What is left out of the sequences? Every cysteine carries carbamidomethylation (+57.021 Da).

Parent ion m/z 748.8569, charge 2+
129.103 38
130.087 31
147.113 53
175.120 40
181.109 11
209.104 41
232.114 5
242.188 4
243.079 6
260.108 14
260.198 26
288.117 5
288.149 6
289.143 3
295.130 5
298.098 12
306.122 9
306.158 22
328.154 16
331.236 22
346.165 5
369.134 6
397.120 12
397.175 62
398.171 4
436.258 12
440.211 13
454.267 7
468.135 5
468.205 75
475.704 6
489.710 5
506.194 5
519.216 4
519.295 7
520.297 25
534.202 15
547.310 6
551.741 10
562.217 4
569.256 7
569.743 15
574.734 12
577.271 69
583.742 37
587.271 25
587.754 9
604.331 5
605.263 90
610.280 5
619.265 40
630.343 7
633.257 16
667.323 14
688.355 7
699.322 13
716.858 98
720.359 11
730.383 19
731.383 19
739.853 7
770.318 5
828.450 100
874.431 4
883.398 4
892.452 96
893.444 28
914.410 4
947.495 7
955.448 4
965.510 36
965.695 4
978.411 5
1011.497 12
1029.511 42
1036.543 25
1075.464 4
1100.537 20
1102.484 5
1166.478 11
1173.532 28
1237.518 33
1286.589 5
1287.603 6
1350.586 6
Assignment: VCHAHPTM[+15.9949]SEALK (50%); VCHAHPTM[+15.9949]SEAIK (50%)
These differ only by I and L, which have the same mass.
Measured neutral mass: 1495.699 Da
Peak annotations under the best match:
- y1-H2O, 129.10
- y1-NH3, 130.09
- y1, 147.11
- a2, 232.11
- y2-H2O, 242.19
- b2, 260.11
- y2, 260.20
- internal AHP, 306.16
- y3, 331.24
- internal HAH, 346.17
- internal CHA, 369.13
- a4, 440.21
- b4, 468.21
- b8++, 475.70
- internal CHAH, 506.19
- b9++, 519.22
- y5, 547.31
- internal PTM[+15.9949]SE, 562.22
- b10-H2O++, 574.73
- a5, 577.27
- b10++, 583.74
- b5, 605.26
- b11++, 619.27
- internal PTM[+15.9949]SEA, 633.26
- y12-CH4SO++, 667.32
- y12++, 699.32
- precursor-CH4SO++, 716.86
- precursor-H2O++, 739.85
- y8-CH4SO, 828.45
- y8-H2O, 874.43
- y8, 892.45
- y9-CH4SO, 965.51
- y9-H2O, 1011.50
- y9, 1029.51
- y10-CH4SO, 1036.54
- y10, 1100.54
- b10-CH4SO, 1102.48
- b10, 1166.48
- b11, 1237.52
- b12, 1350.59

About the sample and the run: This one is from Arabidopsis thaliana. Soluble proteins from ground 6 DAS seedlings in HEPES buffer, short SDS-PAGE, in-gel trypsin digestion; nanoLC on a 40 cm C18 column, 60 min gradient, Q Exactive HF DDA (top 30). Digestion protease: trypsin.